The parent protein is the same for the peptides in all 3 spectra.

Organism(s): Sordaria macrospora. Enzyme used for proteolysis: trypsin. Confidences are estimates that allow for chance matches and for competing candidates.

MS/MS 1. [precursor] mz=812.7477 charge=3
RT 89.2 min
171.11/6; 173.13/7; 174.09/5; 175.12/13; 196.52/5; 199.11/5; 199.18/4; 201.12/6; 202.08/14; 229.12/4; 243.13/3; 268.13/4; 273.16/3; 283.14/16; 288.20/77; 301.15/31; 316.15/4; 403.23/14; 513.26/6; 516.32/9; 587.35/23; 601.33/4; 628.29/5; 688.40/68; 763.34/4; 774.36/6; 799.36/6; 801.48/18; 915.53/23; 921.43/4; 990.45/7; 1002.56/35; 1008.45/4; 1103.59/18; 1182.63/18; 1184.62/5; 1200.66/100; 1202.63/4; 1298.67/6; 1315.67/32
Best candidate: NSVFGSSLESIDPTSNLTALDIR (99%)
Ion assignments: {"internal SL-CO": 173.13, "a2": 174.09, "y1": 175.12, "internal PT": 199.11, "internal SL": 201.12, "b2": 202.08, "internal ID": 229.12, "internal LE": 243.13, "a3": 273.16, "b3-H2O": 283.14, "y2": 288.20, "b3": 301.15, "internal SID": 316.15, "y3": 403.23, "internal PTSNL": 513.26, "y4": 516.32, "y5": 587.35, "y6": 688.40, "b8-H2O": 774.36, "y7": 801.48, "y8": 915.53, "b9": 921.43, "b10-H2O": 990.45, "y9": 1002.56, "b10": 1008.45, "y11-H2O": 1182.63, "y11": 1200.66, "y12-NH3": 1298.67, "y12": 1315.67}

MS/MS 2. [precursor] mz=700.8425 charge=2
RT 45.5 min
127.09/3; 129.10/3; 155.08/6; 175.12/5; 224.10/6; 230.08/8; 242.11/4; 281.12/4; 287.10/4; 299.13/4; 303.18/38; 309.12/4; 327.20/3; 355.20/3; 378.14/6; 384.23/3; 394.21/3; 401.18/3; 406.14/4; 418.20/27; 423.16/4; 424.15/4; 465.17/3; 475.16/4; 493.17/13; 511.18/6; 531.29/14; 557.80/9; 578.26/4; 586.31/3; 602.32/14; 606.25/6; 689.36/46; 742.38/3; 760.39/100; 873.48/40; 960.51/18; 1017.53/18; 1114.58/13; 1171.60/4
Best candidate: DNGPGSIASALN[Deamidated]GAR (99%)
Ion assignments: {"internal GP-CO": 127.09, "internal GP": 155.08, "y1": 175.12, "internal PGS-H2O": 224.10, "b2": 230.08, "internal PGS": 242.11, "b3": 287.10, "internal GPGS": 299.13, "y3": 303.18, "internal PGSI": 355.20, "y4-NH3": 401.18, "y4": 418.20, "b5-H2O": 423.16, "b5-NH3": 424.15, "b6-NH3": 511.18, "y5": 531.29, "y12++": 557.80, "y13++": 586.31, "y6": 602.32, "y7": 689.36, "y8-H2O": 742.38, "y8": 760.39, "y9": 873.48, "y10": 960.51, "y11": 1017.53, "y12": 1114.58, "y13": 1171.60}

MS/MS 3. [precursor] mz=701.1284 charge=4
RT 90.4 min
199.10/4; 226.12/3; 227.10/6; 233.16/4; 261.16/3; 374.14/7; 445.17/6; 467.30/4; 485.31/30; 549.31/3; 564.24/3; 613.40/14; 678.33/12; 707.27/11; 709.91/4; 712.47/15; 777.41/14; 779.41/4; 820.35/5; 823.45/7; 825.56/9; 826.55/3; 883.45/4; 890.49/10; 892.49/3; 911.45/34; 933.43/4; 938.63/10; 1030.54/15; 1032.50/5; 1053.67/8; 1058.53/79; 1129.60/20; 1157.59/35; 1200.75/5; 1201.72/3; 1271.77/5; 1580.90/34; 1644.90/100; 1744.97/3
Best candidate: N[Deamidated]STGPRPSLFVPEM[Oxidation]AFDLLVKPQIK (85%)
Ion assignments: {"internal PQ": 226.12, "internal PE": 227.10, "internal LF-CO": 233.16, "internal LF": 261.16, "internal PEM[Oxidation]": 374.14, "internal PEM[Oxidation]A": 445.17, "y4-H2O": 467.30, "y4": 485.31, "y5": 613.40, "internal PEM[Oxidation]AFD": 707.27, "y12++": 709.91, "y6": 712.47, "y7": 825.56, "b9": 911.45, "y8": 938.63, "a10": 1030.54, "y9": 1053.67, "b10": 1058.53, "a11": 1129.60, "b11": 1157.59, "y11": 1271.77, "y14-CH4SO": 1580.90, "y14": 1644.90}

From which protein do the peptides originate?
dynamin GTPase (SMACR_08468, A0A8S8ZH50).

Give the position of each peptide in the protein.
NSVFGSSLESIDPTSNLTALDIR (387-409), NSTGPRPSLFVPEMAFDLLVKPQIK (414-438), DNGPGSIASALNGAR (595-609).

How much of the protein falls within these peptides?
8% coverage, from 63 of 802 residues.